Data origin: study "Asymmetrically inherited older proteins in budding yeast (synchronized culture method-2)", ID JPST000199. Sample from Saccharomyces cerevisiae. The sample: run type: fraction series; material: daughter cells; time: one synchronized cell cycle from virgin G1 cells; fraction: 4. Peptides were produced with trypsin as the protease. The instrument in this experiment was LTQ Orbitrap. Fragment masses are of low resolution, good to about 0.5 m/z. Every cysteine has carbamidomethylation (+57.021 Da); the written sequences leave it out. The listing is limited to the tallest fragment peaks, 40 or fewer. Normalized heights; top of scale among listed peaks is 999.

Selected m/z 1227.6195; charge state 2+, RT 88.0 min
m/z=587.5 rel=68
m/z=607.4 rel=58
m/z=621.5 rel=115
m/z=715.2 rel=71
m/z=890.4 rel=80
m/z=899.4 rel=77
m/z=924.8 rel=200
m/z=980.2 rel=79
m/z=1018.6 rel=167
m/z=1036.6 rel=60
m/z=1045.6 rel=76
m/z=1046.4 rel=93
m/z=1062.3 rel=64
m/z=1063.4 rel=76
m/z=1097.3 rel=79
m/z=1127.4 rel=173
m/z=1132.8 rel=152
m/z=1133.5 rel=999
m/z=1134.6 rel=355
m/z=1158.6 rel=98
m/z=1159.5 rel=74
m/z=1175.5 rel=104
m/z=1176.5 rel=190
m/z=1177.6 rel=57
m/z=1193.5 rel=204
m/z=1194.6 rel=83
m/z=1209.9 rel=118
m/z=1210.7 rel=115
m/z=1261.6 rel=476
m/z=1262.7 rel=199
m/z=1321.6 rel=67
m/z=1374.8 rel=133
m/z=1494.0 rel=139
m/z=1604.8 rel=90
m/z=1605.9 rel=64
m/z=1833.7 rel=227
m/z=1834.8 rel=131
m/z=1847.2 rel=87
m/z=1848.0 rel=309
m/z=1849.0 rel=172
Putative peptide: SNYNQPQELIK(+6.02)PNWDEELPK(+6.02)
P(correct): 90%
Formula: C97[13C]12H164N28O36; Intensity explained: 56%; Cleavages seen: 7 of 19; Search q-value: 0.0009; Protein match: ATP-dependent RNA helicase DBP2 (DBP2, P24783); Organism: Saccharomyces cerevisiae; Measured neutral mass: 2453.224 Da
Peak identities:
m/z=587.5 rel=68 ion=?
m/z=607.4 rel=58 ion=b5
m/z=621.5 rel=115 ion=y5
m/z=715.2 rel=71 ion=?
m/z=890.4 rel=80 ion=?
m/z=899.4 rel=77 ion=?
m/z=924.8 rel=200 ion=y15^2+
m/z=980.2 rel=79 ion=?
m/z=1018.6 rel=167 ion=y8-H2O
m/z=1036.6 rel=60 ion=y8
m/z=1045.6 rel=76 ion=y17^2+
m/z=1046.4 rel=93 ion=a9 or b17^2+
m/z=1062.3 rel=64 ion=?
m/z=1063.4 rel=76 ion=?
m/z=1097.3 rel=79 ion=?
m/z=1127.4 rel=173 ion=y18^2+
m/z=1132.8 rel=152 ion=?
m/z=1133.5 rel=999 ion=y9
m/z=1134.6 rel=355 ion=y9 13C
m/z=1158.6 rel=98 ion=?
m/z=1159.5 rel=74 ion=?
m/z=1175.5 rel=104 ion=?
m/z=1176.5 rel=190 ion=?
m/z=1177.6 rel=57 ion=?
m/z=1193.5 rel=204 ion=?
m/z=1194.6 rel=83 ion=?
m/z=1209.9 rel=118 ion=?
m/z=1210.7 rel=115 ion=?
m/z=1261.6 rel=476 ion=?
m/z=1262.7 rel=199 ion=?
m/z=1321.6 rel=67 ion=b11
m/z=1374.8 rel=133 ion=?
m/z=1494.0 rel=139 ion=y12
m/z=1604.8 rel=90 ion=y13-H2O
m/z=1605.9 rel=64 ion=?
m/z=1833.7 rel=227 ion=b15
m/z=1834.8 rel=131 ion=b15 13C
m/z=1847.2 rel=87 ion=?
m/z=1848.0 rel=309 ion=y15
m/z=1849.0 rel=172 ion=y15 13C